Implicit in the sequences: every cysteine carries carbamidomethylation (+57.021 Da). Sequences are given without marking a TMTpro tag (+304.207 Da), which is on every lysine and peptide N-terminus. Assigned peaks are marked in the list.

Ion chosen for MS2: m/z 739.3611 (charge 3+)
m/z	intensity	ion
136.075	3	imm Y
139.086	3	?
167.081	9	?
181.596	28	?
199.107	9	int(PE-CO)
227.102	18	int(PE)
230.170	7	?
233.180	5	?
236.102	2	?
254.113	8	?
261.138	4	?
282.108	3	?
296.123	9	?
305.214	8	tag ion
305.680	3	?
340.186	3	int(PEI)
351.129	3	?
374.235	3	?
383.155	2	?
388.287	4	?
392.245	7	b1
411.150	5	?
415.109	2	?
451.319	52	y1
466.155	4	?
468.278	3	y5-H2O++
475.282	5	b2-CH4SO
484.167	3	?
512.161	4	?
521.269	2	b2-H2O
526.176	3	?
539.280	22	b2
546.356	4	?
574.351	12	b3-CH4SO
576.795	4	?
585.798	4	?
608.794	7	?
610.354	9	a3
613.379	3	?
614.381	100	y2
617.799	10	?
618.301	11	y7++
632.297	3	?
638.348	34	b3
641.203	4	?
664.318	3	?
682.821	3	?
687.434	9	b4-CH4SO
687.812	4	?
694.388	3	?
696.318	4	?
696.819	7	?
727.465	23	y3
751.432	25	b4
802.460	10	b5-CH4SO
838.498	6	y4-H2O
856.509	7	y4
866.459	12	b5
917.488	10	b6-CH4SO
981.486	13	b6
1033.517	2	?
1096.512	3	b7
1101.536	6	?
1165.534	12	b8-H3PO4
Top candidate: SM(ox)VLDDDS(ph)PEIYK (very strong)
Monoisotopic mass: 2215.0617 Da
Explained intensity: 70%
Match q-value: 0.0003
Protein match: Nexilin (Nexn, Q7TPW1)
Protein's organism: Mus musculus
Observed mass: 2215.061 Da

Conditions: The sample is from Mus musculus. Recorded for this sample: strain: Collaborative Cross strains (mixed in multiplex); material: heart; treatment: fasted 6 hours; extract: Fe-NTA phosphopeptide enrichment; multiplexed samples: male and female mice of 58 Collaborative Cross strains plus pooled reference. Proteolysis was carried out with trypsin. Peptides were fragmented with HCD.